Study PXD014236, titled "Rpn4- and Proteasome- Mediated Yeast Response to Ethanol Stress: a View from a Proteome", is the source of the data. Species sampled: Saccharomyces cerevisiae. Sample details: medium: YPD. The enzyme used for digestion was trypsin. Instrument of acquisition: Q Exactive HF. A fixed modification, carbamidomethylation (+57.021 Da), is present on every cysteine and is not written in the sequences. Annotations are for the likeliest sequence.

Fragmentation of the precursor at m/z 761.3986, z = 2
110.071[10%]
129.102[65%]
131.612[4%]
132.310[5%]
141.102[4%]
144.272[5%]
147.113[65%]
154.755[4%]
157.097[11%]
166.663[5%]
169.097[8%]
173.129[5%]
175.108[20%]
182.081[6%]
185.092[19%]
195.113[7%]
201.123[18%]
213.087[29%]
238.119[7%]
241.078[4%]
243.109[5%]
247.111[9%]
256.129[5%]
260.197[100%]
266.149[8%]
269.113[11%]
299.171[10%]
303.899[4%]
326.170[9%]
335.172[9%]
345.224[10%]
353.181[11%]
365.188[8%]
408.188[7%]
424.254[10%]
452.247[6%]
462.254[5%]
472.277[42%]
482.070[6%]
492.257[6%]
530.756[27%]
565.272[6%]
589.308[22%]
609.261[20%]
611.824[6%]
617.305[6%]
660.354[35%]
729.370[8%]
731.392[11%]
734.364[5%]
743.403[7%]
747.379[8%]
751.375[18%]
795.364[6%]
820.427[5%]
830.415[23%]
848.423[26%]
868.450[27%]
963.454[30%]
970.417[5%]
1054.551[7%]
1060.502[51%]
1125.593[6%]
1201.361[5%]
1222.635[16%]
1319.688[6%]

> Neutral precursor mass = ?
Using (m/z − 1.00728) × 2, the mass is 1520.783 Da.

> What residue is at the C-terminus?
K = lysine.

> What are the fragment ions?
{"147.11": "y1 +K", "260.20": "y2 +I", "472.28": "y4 +PD", "731.39": "y7 +SAT", "868.45": "y8 +H", "1054.55": "y10 +SV", "1125.59": "y11 +A", "1222.64": "y12 +P", "611.82": "y12++", "1319.69": "y13 +P", "660.35": "y13++", "129.10": "y1-H2O", "185.09": "b2-H2O", "175.11": "a2", "238.12": "internal-PAS-H2O", "256.13": "internal-PAS", "266.15": "internal-PPA", "326.17": "internal-PDI", "353.18": "internal-PPAS", "452.25": "internal-PPASV", "492.26": "internal-PASVH", "589.31": "internal-PPASVH", "110.07": "H immonium"}

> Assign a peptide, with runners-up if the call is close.
TTPPASVHSATPDIK
Confidence in the match: very strong
Alternative assignments: none found

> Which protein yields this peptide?
Golgi to ER traffic protein 2 (GET2, P40056), residues 55 to 69.

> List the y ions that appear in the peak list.
y1, y2, y4, y7, y8, y10, y11, y12 and y13.